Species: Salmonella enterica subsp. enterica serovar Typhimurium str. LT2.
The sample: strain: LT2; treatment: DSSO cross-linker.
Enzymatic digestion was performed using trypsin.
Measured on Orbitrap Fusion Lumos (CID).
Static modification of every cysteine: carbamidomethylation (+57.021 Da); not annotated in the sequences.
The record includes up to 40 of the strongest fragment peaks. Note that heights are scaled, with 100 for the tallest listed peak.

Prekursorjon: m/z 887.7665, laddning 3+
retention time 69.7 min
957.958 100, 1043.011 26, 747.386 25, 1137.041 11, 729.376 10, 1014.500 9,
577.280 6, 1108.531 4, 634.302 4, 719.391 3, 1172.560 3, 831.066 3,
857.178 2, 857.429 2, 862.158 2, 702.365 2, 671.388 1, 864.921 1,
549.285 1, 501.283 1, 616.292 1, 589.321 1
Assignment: AVFAGMGLPPITDEEVEAATYAHGSK
Estimated confidence: low, 60%
Neutral mass: 2660.278 Da
Ion assignments: 549.285 [a6] | 577.280 [b6] | 616.292 [b7-H2O] | 634.302 [b7] | 719.391 [a8] | 729.376 [b8-H2O] | 747.386 [b8] | 831.066 [y24^3] | 957.958 [y18^2] | 1014.500 [y19^2] | 1043.011 [y20^2] | 1108.531 [y21^2] | 1137.041 [y22^2] | 1172.560 [y23^2]